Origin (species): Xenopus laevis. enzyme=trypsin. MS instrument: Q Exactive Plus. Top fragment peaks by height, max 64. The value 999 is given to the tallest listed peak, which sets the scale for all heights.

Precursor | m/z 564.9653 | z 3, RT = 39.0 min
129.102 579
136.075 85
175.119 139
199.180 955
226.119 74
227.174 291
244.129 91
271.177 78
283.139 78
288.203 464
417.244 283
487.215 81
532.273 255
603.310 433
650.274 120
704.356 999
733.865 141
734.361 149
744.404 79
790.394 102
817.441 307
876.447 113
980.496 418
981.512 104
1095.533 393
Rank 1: ILAGDKN[Deamidated]YITADELR
Estimated confidence: 0.98
Modified residues: deamidation on N7 | Calculated monoisotopic mass: 1691.8730 Da | Share of listed intensity explained: 84% | Cleavages seen: 11 of 14 | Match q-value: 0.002 | Order taken from the database: A3-K6
Annotated peaks:
175.119  y1
288.203  y2
417.244  y3
532.273  y4
603.310  y5
704.356  y6
817.441  y7
980.496  y8
1095.533  y9
733.865  y13 2+
790.394  y14 2+
227.174  b2
876.447  b8
271.177  y2-NH3
199.180  a2
244.129  DK internal
136.075  immonium Y
734.361  y13 2+ iso1